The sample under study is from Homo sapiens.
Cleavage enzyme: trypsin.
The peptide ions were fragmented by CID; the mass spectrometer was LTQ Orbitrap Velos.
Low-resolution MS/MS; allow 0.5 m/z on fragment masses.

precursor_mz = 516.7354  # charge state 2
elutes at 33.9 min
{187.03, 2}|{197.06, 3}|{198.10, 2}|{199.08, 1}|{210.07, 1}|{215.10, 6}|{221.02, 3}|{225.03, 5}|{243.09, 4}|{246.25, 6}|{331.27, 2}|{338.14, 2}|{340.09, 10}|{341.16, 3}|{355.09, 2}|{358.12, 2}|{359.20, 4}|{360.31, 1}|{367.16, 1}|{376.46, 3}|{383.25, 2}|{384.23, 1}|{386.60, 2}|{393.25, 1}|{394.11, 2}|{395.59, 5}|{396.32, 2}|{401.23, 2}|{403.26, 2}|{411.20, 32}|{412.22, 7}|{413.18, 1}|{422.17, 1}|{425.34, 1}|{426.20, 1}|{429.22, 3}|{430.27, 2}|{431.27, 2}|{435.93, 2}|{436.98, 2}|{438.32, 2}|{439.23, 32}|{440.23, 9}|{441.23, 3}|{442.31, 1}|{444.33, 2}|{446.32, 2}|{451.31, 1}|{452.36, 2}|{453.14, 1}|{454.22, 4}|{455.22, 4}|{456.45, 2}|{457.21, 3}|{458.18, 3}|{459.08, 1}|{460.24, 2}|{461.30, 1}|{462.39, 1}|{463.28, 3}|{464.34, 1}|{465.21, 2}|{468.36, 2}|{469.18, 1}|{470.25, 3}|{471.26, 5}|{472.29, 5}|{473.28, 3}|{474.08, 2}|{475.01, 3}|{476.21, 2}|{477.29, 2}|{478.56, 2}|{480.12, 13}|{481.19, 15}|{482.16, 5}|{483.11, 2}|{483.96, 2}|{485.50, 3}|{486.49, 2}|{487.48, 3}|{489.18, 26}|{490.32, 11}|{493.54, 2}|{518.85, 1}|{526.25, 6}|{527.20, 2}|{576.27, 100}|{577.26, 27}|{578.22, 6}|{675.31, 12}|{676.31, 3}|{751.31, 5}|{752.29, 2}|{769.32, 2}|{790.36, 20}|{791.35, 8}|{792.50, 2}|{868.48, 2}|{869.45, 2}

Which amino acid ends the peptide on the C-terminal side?
K = lysine.

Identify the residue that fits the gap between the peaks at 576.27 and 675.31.
The residue mass of valine (V) is 99.07, which matches the gap of 99.04.

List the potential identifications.
  EIDVSY(ph)VK - 98%

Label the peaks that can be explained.
576.27 = y4+, 439.23 = b4-H2O+, 577.26 = y4+ 13C, 489.18 = y3+, 790.36 = y6+, 675.31 = y5+, 490.32 = y3+ 13C, 340.09 = b3-H2O+, 440.23 = b4-H2O+ 13C, 791.35 = y6+ 13C, 246.25 = y2+, 526.25 = b5-H2O+, 215.10 = a2+, 471.26 = y3-H2O+, 243.09 = b2+, 429.22 = a4+, 676.31 = y5+ 13C, 457.21 = b4+, 358.12 = b3+, 527.20 = b5-H2O+ 13C

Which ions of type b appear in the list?
b2, b3 and b4.

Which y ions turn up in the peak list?
y2, y3, y4, y5 and y6.

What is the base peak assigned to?
m/z 576.27, ion y4+, the last 4 residues (SYVK), charge 1+.

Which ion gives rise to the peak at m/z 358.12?
That's b3+ at m/z 358.12, in other words the first 3 residues (EID), charge 1+.